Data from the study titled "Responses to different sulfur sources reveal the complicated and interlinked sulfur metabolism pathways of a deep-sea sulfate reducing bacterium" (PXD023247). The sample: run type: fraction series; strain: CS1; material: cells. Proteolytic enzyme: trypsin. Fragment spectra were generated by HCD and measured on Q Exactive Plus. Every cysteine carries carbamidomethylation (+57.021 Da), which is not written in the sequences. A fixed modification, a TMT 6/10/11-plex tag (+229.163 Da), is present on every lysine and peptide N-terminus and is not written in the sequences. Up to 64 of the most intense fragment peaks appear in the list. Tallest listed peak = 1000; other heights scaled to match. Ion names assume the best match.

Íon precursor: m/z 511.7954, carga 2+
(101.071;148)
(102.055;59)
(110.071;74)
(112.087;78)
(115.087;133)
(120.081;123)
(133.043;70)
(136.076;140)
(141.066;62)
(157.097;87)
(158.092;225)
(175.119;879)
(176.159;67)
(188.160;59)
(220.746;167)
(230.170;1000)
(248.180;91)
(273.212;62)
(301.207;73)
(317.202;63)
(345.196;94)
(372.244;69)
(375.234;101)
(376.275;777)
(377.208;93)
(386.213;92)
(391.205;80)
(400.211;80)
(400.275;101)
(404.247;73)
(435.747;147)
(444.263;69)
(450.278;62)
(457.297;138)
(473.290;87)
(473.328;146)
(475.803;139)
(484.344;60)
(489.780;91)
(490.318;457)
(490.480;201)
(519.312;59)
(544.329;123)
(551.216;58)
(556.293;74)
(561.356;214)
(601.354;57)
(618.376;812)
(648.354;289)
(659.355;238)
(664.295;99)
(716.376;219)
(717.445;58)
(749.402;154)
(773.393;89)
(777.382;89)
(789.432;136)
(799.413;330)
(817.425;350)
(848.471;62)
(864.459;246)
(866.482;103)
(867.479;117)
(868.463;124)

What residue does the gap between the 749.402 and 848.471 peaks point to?
That is a gap of 99.069, so it matches valine (V) (residue mass 99.068).

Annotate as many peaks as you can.
imm(E) 102.06; imm(R-NH3) 112.09; imm(F) 120.08; y1-NH3 158.09; y1 175.12; cleaved tag 230.17; a1 273.21; b1 301.21; b2 372.24; y3 375.23; b3 519.31; b4 648.35; b5 749.40; b6 848.47

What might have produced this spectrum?
- AAFETVR, 0.98

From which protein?
Adenylyl-sulfate reductase subunit alpha (DQK91_00230, A0A6P1ZPA3), residues 39 to 45.

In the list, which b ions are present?
b1, b2, b3, b4, b5 and b6.